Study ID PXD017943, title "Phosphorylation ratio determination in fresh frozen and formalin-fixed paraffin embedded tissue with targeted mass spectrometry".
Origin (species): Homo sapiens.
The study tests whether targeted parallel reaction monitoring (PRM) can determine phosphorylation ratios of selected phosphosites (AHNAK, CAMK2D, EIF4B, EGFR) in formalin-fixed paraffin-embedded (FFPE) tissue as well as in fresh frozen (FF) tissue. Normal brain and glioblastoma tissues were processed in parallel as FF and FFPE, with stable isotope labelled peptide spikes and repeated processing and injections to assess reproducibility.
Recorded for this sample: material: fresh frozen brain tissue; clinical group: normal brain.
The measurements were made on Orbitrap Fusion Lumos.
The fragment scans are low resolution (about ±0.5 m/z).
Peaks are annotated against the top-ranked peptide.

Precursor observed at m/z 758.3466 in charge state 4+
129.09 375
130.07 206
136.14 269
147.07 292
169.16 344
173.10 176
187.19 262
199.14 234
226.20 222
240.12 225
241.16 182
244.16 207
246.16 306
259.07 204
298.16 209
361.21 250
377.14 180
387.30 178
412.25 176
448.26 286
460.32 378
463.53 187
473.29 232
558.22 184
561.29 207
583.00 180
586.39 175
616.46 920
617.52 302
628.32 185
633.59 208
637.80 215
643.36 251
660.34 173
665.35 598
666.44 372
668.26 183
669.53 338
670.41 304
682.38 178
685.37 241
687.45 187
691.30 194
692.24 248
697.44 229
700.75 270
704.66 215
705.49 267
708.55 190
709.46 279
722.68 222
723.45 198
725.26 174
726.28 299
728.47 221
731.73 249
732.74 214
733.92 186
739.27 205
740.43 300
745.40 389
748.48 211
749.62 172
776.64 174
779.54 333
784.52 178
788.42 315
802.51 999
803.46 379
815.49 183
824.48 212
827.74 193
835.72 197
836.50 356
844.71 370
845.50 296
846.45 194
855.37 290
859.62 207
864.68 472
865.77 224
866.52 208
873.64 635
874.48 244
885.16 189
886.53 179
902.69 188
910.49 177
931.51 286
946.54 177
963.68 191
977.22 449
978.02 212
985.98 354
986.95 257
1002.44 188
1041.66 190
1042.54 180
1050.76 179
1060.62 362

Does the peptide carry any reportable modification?
Yes: phosphorylation on S4.

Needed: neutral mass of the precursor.
The neutral mass is 3029.357 Da, from (m/z − 1.00728) × 4.

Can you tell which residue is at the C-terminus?
Residue: lysine (K).

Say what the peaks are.
147.07 y1, 361.21 y3, 460.32 y4, 616.46 y6, 745.40 y7, 802.51 y8, 931.51 y9, 1060.62 y10, 187.19 b2, 788.42 b14^2, 873.64 b16^2, 1050.76 b19^2, 129.09 y1-H2O, 784.52 y8-H2O, 169.16 b2-H2O, 779.54 b14-H2O^2, 824.48 b16-H3PO4^2, 728.47 y14^2 or y7-NH3, 844.71 b15^2 or y16-H2O^2, 985.98 b18^2 or y18^2, 136.14 Imm-Y, 617.52 y6 isotope, 803.46 y8 isotope

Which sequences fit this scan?
EGHS(+79.97)PEGSTVTYHLLGPQEEGEGVVDVK
Posterior probability: 0.90
Other contenders: EGHSPEGS(+79.97)TVTYHLLGPQEEGEGVVDVK (0.05)

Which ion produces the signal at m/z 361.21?
The ion observed at m/z 361.21 is y3. It represents the last 3 residues (DVK), charge 1+.

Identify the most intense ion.
The signal at m/z 802.51 corresponds to y8, namely the last 8 residues (GEGVVDVK), charge 1+.

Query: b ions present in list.
b2, b14, b16 and b19.